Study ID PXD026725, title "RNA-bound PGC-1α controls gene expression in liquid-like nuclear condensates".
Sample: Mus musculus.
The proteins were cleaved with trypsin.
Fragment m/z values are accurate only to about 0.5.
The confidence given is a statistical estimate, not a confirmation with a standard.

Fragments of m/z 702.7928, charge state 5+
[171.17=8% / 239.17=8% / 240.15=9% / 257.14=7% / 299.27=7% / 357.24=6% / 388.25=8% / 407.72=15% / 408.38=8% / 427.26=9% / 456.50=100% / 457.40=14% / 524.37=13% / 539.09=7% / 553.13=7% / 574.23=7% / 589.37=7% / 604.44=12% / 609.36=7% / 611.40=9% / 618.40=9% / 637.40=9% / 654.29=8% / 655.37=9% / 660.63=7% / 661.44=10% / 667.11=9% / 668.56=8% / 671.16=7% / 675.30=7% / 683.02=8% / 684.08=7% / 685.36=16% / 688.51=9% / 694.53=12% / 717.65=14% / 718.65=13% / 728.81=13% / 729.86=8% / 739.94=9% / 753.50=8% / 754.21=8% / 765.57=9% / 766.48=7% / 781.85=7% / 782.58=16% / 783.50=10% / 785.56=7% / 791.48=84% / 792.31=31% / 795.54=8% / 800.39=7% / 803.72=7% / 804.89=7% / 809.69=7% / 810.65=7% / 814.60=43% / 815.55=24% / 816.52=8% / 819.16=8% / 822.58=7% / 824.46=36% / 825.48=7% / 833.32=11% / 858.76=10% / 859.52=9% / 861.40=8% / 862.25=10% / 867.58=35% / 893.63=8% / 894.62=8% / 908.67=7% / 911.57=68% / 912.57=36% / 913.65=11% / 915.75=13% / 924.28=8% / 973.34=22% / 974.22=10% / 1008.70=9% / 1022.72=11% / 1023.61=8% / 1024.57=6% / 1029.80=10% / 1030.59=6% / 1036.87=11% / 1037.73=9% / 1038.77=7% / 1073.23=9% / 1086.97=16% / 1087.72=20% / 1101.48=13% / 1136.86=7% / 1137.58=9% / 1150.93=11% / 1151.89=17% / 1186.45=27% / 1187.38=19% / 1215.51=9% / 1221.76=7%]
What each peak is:
y(3) +LQK 388.25
y(5) +TD 604.44
y(6) +L 717.65
y(7) +P 814.60
y(8) +P 911.57
y(8)++ 456.50
b(2) +AV 171.17
b(3) +Q 299.27
b(4) +K 427.26
b(6) +DL 655.37
b(8) +PR 908.67
b(11) +PSE 1221.76
b(11)++ 611.40
b(14)++ +VNE 782.58
b(15)++ +T 833.32
b(21)++ 1186.45
b(21)+++ 791.48
y(8)-H2O 893.63
y(8)-NH3 894.62
b(5)-H2O 524.37
b(6)-H2O 637.40
y(9)-H2O or y(27)-H2O+++ 1022.72
y(7) M+1 815.55
y(8) M+1 912.57
ID: AVQKDLPRPSEVNETILRPLNVEPPLTDLQK
Probability correct: 99%
Could also be: none
Chemical formula: C155H261N43O49; Calculated monoisotopic mass: 3508.9253 Da; Precursor mass error: +0.7 ppm; Bond coverage: 14 of 30; Source protein: Cell division cycle 5-like protein (Cdc5l, Q6A068); Position in protein: 540-570; Taxon: Mus musculus; Precursor neutral mass: 3508.928 Da; Order taken from the database: A1-V2, D5-L6, P7-R8, P9-E11, V12-E14, I16-N21, V22-E23, T27-D28, L29-K31